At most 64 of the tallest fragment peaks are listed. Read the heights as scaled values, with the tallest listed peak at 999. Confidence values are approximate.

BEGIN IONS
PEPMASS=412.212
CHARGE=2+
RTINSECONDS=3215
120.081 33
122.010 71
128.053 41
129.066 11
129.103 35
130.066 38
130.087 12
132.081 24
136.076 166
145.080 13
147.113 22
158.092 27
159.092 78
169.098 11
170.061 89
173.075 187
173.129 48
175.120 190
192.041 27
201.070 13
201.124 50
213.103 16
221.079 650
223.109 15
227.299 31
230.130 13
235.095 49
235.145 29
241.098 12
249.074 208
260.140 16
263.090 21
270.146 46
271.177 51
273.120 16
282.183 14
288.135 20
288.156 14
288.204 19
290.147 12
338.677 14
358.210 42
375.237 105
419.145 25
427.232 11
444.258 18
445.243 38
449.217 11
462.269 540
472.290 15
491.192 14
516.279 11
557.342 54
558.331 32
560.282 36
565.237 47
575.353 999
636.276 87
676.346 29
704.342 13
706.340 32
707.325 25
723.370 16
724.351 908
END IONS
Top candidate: VC(mmts)LSSIR
How sure: 0.99
Molecular formula: C33H62N10O10S2; Share of listed intensity explained: 75%; Bond coverage: 6 of 6; Measured neutral mass: 822.409 Da
Peaks accounted for: 575.353 (y5), 724.351 (y6), 221.079 (a2), 462.269 (y4), 249.074 (b2), 175.120 (y1), 375.237 (y3), 557.342 (y5-H2O), 271.177 (y2-NH3), 201.124 (int LS), 235.095 (int C(mmts)L-CO), 173.129 (int LS-CO), 270.146 (int LSS-H2O), 358.210 (y3-NH3), 445.243 (y4-NH3), 558.331 (y5-NH3), 706.340 (y6-H2O), 158.092 (y1-NH3), 707.325 (y6-NH3), 263.090 (int C(mmts)L), 288.204 (y2), 444.258 (y4-H2O), 288.156 (int LSS)

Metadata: The sample was taken from Arabidopsis thaliana. Sample details: strain: Col-0; material: seedlings, 7-day-old; extract: streptavidin pull-down of biotinylated proteins, on-bead trypsin digest. Digestion was done with trypsin. Setup: Orbitrap Exploris 480, HCD.